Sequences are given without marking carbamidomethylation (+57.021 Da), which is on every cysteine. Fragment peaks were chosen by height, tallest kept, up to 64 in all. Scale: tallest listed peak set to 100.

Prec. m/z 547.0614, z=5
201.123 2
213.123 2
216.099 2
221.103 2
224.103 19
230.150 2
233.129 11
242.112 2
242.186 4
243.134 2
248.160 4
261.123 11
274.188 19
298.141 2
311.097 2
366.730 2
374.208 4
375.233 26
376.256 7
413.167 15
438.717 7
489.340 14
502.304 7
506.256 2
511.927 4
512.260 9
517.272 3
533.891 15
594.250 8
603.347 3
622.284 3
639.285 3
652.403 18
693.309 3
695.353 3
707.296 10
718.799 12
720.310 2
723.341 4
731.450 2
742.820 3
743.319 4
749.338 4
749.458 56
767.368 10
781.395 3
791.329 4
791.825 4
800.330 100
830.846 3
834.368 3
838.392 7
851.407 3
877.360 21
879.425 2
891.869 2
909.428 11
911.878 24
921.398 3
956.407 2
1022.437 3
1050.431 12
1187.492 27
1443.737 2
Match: YCRPESQEHPEADPGSAAPYLKTK
Conf.: confident
Mods: only the fixed ones
Formula: C118H179N33O40S
Calculated mass: 2730.2708 Da
Neutral mass: 2730.271 Da
Assignments: 216.099 int(SQ), 224.103 int(PGS-H2O), 230.150 y2-H2O, 233.129 int(PY-CO), 242.112 int(PGS), 242.186 int(LK), 248.160 y2, 261.123 int(PY), 298.141 int(PEA), 374.208 int(PYL), 375.233 y6++, 376.256 y3, 413.167 int(PEAD), 489.340 y4, 502.304 int(PYLK), 533.891 b13+++, 594.250 b9++, 603.347 int(PYLKT), 652.403 y5, 707.296 b11++, 731.450 y6-H2O, 742.820 b12++, 743.319 b12++ isotope, 749.458 y6, 791.329 b13-H2O++, 791.825 b13-NH3++, 800.330 b13++, 877.360 b15++, 911.878 b16-H2O++, 921.398 b7, 956.407 b17++, 1022.437 a8, 1050.431 b8, 1187.492 b9

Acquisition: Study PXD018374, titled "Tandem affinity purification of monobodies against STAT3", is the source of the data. The sample is from Homo sapiens. MS/MS acquired on Q Exactive.